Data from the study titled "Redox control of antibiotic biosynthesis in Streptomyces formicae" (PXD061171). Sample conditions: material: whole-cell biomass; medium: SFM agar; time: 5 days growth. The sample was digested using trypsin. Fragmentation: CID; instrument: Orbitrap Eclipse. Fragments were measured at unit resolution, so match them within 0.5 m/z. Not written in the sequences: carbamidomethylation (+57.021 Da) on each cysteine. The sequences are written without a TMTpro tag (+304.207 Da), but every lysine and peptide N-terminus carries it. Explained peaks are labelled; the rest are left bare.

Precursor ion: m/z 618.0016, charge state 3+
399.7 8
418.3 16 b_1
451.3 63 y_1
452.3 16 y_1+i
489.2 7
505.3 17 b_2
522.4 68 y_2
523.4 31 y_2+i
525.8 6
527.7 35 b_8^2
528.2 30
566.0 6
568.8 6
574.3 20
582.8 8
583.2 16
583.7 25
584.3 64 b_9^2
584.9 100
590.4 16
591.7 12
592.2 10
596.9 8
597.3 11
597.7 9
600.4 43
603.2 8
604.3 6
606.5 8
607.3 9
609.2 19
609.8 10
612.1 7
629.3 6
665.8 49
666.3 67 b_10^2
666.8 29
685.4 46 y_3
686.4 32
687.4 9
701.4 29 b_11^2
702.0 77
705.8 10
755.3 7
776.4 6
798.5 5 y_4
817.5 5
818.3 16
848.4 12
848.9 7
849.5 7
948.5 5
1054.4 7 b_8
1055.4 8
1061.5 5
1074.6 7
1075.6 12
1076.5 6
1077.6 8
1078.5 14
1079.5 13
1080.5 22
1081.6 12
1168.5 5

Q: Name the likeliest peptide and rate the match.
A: LSM(ox)GCGGALYAK
Assignment confidence: 0.99
Alternative assignments: -

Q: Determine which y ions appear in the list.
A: y1, y2, y3 and y4.

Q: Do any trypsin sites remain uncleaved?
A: Zero missed sites.

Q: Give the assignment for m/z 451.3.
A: The ion at m/z 451.3 is y_1, corresponding to the last residue (K), charge 1+.